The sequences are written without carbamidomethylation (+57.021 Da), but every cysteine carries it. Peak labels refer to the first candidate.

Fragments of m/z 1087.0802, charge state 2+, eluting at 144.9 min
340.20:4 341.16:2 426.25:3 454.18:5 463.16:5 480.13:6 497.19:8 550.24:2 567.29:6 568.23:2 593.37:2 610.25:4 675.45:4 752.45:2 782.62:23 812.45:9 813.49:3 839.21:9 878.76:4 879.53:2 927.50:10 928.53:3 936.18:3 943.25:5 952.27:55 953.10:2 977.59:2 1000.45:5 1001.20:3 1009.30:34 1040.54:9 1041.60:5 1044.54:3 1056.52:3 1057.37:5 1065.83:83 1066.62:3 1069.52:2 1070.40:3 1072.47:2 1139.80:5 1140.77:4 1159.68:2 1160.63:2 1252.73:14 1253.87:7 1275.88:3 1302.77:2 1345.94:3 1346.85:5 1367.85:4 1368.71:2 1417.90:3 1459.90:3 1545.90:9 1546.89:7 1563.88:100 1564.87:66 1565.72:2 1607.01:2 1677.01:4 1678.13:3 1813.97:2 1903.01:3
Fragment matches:
y6	675.45
y7	812.45
y8	927.50
y9	1040.54
y11	1252.73
y12	1367.85
y14	1563.88
y14(2+)	782.62
y15	1677.01
y15(2+)	839.21
y17	1903.01
y17(2+)	952.27
y18(2+)	1009.30
b4	497.19
b5	610.25
y14-H2O	1545.90
b4-NH3	480.13
b5-NH3	593.37
a3	340.20
y7 isotope	813.49
y8 isotope	928.53
y9 isotope	1041.60
y11 isotope	1253.87
y12 isotope	1368.71
y14 isotope	1564.87
y15 isotope	1678.13
Assignment: [+43.0058]-INPEIPVDLVIDHSVQVDK (prob. 85%); alternatively another sequence or form (prob. 15%)
Modifications: carbamylation on the N-terminus; Formula: C96H157N25O32; Calculated mass: 2172.1426 Da; Error: +1.5 ppm; From protein: Aconitate hydratase A (citB, P09339); Measured neutral mass: 2172.146 Da

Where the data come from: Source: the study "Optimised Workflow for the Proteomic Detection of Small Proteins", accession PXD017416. Species: Bacillus subtilis subsp. subtilis str. 168. The sample: strain: 168 trp+; material: cells; extract: Lys-C digest; method: LTQ Orbitrap Elite, CID. Which fragmentation method? CID. Expect fragment mass errors of up to 0.5 m/z.